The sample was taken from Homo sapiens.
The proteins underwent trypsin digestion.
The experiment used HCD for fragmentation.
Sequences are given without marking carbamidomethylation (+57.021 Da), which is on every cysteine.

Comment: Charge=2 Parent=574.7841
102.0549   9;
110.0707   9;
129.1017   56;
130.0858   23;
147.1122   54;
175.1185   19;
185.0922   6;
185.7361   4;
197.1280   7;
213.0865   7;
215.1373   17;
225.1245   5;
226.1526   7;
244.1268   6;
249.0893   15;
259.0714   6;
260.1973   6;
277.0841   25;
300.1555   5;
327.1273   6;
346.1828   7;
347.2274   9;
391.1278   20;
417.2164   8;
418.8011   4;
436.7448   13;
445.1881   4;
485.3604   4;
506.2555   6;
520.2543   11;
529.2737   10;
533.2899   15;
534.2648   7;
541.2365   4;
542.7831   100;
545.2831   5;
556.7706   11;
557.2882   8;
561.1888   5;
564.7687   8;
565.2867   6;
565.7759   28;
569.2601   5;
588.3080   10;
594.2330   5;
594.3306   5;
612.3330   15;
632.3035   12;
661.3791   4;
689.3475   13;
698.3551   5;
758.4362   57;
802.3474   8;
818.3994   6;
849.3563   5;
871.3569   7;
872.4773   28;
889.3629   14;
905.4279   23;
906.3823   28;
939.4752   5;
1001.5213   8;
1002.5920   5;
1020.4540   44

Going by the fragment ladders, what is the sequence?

The precursor has m/z 574.7841 and charge 2+, which gives a neutral mass of 1147.554 Da.

y ladder as read from the C-terminus, with water plus a proton (19.018) as the base:
y1 147.1122: +128.0944 = K
y2 260.1973: +113.0851 = L/I
y3 347.2274: +87.0301 = S
y 533.2899: +186.0625 = maybe W, or A + D, or E + G; order not shown
y 661.3791: +128.0892 = K
y 758.4362: +97.0571 = P
y 872.4773: +114.0411 = N
y 1001.5213: +129.0440 = E
Subtract the last y ion from the whole peptide (MH+): 147.04 = M(+15.99)

b-ion series, N-terminus onward, starting at 1.007 (a proton):
b2 277.0841: +276.0768 = maybe E + M(+15.99); order not shown
b3 391.1278: +114.0437 = N
b 802.3474: +411.2196 = an open gap
b 889.3629: +87.0155 = S
MH+ minus water minus the last b ion: 241.19 = maybe K + L/I; order not shown

Putting the steps together: M[Oxidation]ENPK(186.0625 Da)SLK. This is not a full sequence. Each L may be isoleucine.

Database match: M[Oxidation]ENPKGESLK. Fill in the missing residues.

186.0625: GE, 186.064 by calculation
Calculated mass 1147.554 Da; observed 1147.554 Da.

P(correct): 0.99
Labelled peaks: [(542.7831, "precursor-CH4SO^2"), (758.4362, "y7"), (129.1017, "y1-H2O"), (147.1122, "y1"), (565.7759, "precursor-H2O^2"), (872.4773, "y8"), (277.0841, "b2"), (130.0858, "y1-NH3"), (391.1278, "b3"), (249.0893, "a2"), (612.3330, "int PKGESL"), (533.2899, "y5"), (889.3629, "b8"), (436.7448, "y8^2"), (102.0549, "imm E"), (347.2274, "y3"), (802.3474, "b7"), (1001.5213, "y9"), (871.3569, "b8-H2O"), (213.0865, "b2-CH4SO"), (327.1273, "b3-CH4SO"), (260.1973, "y2"), (259.0714, "b2-H2O"), (445.1881, "b8^2"), (661.3791, "y6")]